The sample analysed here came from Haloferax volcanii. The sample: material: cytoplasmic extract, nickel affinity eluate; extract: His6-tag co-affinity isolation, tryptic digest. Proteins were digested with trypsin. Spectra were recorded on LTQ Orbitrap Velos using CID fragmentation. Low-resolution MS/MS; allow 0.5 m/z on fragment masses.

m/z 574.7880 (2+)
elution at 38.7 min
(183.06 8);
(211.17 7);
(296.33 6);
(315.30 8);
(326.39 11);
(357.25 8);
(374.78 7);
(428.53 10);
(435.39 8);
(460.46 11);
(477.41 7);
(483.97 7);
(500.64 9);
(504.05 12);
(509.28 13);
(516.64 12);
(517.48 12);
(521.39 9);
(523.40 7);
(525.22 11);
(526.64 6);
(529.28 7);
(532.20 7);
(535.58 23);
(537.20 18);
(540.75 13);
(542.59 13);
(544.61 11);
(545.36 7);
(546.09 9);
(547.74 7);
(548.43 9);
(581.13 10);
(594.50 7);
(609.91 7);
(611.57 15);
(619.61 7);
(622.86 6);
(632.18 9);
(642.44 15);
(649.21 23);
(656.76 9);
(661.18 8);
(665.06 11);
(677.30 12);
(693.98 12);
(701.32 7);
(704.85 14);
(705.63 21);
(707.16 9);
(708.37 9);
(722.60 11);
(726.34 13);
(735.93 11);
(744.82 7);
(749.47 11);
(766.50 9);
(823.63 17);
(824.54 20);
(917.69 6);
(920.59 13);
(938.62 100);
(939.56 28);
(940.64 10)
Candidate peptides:
* PIDGTQNFTR - high
Modified residues: none; Theoretical neutral mass: 1147.5622 Da; Mass error: -0.6 ppm; Explained intensity: 29%; Cleavages seen: 5 of 9; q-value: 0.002; Protein: fructose-bisphosphatase (JK351_18320, A0A8T5C6Z5); Residues: 87-96; Species: Haloferax volcanii; Precursor neutral mass: 1147.561 Da; Order taken from the database: P1-I2, T5-Q6, F8-R10
Fragment annotation:
mz,ion
211.17,b2
326.39,b3
537.20,y4
594.50,b6-18
708.37,b7-18
726.34,b7
749.47,y6-17
766.50,y6
823.63,y7
938.62,y8
939.56,y8 isotope